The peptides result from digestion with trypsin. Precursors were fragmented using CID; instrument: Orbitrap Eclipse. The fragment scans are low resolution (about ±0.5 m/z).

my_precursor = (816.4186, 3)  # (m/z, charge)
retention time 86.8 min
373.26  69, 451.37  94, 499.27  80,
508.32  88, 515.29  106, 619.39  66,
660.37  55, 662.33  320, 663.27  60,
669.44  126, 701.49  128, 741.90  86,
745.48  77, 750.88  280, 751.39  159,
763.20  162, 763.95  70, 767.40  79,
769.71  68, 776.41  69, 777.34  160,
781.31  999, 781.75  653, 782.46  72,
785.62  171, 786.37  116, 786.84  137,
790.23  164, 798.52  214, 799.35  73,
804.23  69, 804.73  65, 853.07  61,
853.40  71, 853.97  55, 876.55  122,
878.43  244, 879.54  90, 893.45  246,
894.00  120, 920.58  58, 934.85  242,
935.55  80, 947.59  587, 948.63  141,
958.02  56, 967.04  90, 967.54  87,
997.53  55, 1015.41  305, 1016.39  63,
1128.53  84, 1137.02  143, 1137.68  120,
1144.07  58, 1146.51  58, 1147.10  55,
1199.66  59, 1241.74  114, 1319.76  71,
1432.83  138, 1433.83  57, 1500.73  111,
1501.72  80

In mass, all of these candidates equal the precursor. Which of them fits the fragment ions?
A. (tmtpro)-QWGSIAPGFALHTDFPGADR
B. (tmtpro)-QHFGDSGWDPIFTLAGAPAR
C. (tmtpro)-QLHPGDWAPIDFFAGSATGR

Chosen: A ((tmtpro)-QWGSIAPGFALHTDFPGADR). Ion matches (b and y): 21 for A, 3 for B and 2 for C.

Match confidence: confident
What each peak is:
515.29: y5
662.33: y6
777.34: y7
878.43: y8
1015.41: y9
508.32: y9 2+
1128.53: y10
1199.66: y11
1500.73: y14
750.88: y14 2+
786.37: y15 2+
619.39: b2
876.55: b5
947.59: b6
1319.76: b10
660.37: b10 2+
1432.83: b11
785.62: b12 2+
893.45: b14 2+
967.04: b15 2+
1137.02: b19 2+
997.53: y9-H2O
741.90: y14-H2O 2+
745.48: b4-H2O
776.41: b12-H2O 2+
958.02: b15-H2O 2+
663.27: y6 M+1
879.54: y8 M+1
948.63: b6 M+1
1016.39: y9 M+1
1433.83: b11 M+1
1501.72: y14 M+1